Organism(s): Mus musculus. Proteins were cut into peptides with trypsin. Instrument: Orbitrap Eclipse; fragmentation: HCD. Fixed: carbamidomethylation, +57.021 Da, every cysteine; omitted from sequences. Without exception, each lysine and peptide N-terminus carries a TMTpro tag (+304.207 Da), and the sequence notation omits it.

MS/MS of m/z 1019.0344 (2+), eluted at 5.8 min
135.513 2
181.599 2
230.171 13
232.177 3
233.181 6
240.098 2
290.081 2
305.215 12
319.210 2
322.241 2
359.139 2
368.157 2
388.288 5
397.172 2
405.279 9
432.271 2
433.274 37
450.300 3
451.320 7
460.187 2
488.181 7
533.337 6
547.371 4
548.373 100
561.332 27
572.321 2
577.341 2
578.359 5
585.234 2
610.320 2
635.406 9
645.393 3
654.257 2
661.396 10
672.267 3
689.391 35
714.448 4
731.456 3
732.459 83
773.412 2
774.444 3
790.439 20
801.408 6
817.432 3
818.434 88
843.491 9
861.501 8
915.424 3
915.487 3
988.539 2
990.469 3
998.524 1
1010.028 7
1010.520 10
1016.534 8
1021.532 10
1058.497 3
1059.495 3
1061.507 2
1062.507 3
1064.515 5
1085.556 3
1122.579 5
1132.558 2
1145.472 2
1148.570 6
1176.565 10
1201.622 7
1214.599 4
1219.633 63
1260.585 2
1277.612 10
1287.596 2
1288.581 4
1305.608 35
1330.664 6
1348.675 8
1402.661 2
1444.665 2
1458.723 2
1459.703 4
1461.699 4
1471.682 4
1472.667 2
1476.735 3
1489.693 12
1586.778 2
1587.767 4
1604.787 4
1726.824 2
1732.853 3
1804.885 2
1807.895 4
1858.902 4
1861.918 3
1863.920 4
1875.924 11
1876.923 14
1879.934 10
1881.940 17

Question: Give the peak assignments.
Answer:
548.37	y2
818.43	b4
732.46	y4
1219.63	y8
433.27	b1
1305.61	b8
689.39	b3
561.33	b2
790.44	a4
305.22	tag ion
1489.69	b10
1021.53	y6
1277.61	a8
1010.52	precursor-NH3++
661.40	a3
1176.57	b7
843.49	y5-H2O
405.28	a1
635.41	y3
861.50	y5
1016.53	b6
1348.68	y9
488.18	internal EPTC
451.32	y1
1201.62	y8-H2O
1010.03	precursor-H2O++
533.34	a2
1330.66	y9-H2O
801.41	b4-NH3
1148.57	a7
1122.58	y7
1288.58	b8-NH3
1604.79	y11
1471.68	b10-H2O
1461.70	a10
1587.77	y11-NH3
714.45	y4-H2O
1459.70	y10-NH3
915.49	b5
672.27	internal PTCEPS
1476.74	y10
1472.67	b10-NH3
1402.66	b9
988.54	a6
1586.78	y11-H2O
290.08	internal CE
610.32	y8++
1287.60	b8-H2O
585.23	internal PTCEP
359.14	internal PTC
1458.72	y10-H2O
998.52	b6-H2O

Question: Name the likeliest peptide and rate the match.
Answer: QQQEPTCEPSPK
P(correct): 99%

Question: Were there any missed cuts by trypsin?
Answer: There are none.

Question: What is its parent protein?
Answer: High mobility group protein HMGI-C (Hmga2, P52927), residues 35 to 46.

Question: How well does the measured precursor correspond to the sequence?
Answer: The m/z calculates to 1019.0320, so the error is +2.4 ppm.